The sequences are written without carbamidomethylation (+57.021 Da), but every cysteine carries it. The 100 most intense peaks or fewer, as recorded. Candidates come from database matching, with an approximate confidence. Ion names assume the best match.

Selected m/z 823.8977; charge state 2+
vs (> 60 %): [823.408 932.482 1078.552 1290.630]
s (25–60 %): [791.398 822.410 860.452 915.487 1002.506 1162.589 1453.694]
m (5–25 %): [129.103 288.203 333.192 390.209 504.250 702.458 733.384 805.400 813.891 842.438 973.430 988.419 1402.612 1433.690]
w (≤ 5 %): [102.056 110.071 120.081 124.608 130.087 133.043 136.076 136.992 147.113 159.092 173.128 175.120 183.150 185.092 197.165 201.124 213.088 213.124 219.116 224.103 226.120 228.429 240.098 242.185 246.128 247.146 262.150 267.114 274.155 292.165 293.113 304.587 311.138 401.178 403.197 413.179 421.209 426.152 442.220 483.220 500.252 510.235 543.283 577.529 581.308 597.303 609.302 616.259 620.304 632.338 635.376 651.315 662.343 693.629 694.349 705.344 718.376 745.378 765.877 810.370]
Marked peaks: Imm-E 102.056, Imm-F 120.081, Imm-Y 136.076, y1 175.120, y2 262.150, b2-H2O 274.155, b2 292.165, y3 390.209, b3-H2O 403.197, b3 421.209, b4-CH4SO 504.250, y5 632.338, b5-CH4SO 651.315, y6 733.384, y8 932.482, y10-CH4SO 1162.589
What it could be:
- KYEM(ox)FAQTLQ(deam)QSR (95%)
Chemical formula: C71H111N19O24S | Theoretical neutral mass: 1645.7770 Da | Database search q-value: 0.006 | Precursor neutral mass: 1645.781 Da | Order not fixed by the main ion series: K1-Y2, M4-F5, A6-Q7, L9-Q10

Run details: The peptides come from proteins digested with trypsin.